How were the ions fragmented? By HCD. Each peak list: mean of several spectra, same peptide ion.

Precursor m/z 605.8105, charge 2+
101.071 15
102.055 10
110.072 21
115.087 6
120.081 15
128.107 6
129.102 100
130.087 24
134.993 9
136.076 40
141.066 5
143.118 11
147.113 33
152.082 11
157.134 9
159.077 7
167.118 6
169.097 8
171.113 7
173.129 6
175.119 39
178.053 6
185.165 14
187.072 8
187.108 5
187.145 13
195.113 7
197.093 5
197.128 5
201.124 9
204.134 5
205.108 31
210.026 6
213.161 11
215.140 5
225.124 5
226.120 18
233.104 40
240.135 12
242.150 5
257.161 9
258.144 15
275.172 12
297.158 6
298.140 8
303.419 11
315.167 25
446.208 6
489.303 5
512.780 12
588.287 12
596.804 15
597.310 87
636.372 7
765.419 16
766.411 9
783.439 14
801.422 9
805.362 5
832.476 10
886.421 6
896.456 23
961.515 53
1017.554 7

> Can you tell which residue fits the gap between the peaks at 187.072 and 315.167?
The gap comes to 128.095. The residue that fits is lysine (K), residue mass 128.095.

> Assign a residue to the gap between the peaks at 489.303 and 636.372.
They sit 147.069 apart, and that matches phenylalanine (F) (residue mass 147.068).

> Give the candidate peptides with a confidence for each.
GEKMEFTIQK
Confidence in the match: 0.99
Next best: none found

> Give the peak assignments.
m/z 101.071: imm. Q
m/z 102.055: imm. E
m/z 120.081: imm. F
m/z 129.102: y1-18
m/z 130.087: y1-17
m/z 147.113: y1
m/z 159.077: a2
m/z 187.072: b2
m/z 257.161: y2-18
m/z 258.144: y2-17
m/z 275.172: y2
m/z 297.158: b3-18
m/z 298.140: b3-17
m/z 315.167: b3
m/z 446.208: b4
m/z 489.303: y4
m/z 512.780: y8^2
m/z 596.804: prec-18^2
m/z 636.372: y5
m/z 765.419: y6
m/z 766.411: y6 iso1
m/z 805.362: b7-18
m/z 896.456: y7

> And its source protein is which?
Ribosomal RNA small subunit methyltransferase E (rsmE, P0AGL7), residues 89 to 98.

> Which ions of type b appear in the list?
b2, b3 and b4.